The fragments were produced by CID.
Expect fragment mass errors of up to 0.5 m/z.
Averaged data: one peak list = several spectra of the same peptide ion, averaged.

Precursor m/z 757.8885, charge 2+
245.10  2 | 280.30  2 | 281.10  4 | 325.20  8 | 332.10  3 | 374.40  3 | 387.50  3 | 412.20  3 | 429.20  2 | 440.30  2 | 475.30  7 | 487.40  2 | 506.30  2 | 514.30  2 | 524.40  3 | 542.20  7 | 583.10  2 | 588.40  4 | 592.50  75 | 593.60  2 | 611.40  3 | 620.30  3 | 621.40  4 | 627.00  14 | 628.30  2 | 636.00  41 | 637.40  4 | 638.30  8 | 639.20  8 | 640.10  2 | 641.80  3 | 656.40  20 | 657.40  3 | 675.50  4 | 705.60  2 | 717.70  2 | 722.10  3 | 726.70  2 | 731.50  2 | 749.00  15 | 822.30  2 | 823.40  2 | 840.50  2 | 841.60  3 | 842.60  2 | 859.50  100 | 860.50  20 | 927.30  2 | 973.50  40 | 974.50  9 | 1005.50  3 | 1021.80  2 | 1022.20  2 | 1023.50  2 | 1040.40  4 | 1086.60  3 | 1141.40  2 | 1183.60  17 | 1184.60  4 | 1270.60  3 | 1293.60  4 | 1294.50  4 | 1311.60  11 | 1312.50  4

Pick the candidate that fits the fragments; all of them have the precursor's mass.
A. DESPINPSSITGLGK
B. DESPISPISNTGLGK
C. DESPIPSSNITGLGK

A, which is DESPINPSSITGLGK.

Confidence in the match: 0.99
Ions assigned: {"245.10": "b2", "332.10": "b3", "429.20": "b4", "475.30": "y5", "542.20": "b5", "588.40": "y6", "592.50": "y12++", "627.00": "y13-H2O++", "636.00": "y13++", "638.30": "b6-H2O", "656.40": "b6", "675.50": "y7", "749.00": "precursor-H2O++", "840.50": "b8", "841.60": "y9-H2O", "842.60": "y9-H2O iso1", "859.50": "y9", "860.50": "y9 iso1", "927.30": "b9", "973.50": "y10", "974.50": "y10 iso1", "1023.50": "b10-NH3", "1040.40": "b10", "1086.60": "y11", "1141.40": "b11", "1183.60": "y12", "1184.60": "y12 iso1", "1270.60": "y13", "1293.60": "b13-H2O", "1294.50": "b13-H2O iso1", "1311.60": "b13", "1312.50": "b13 iso1"}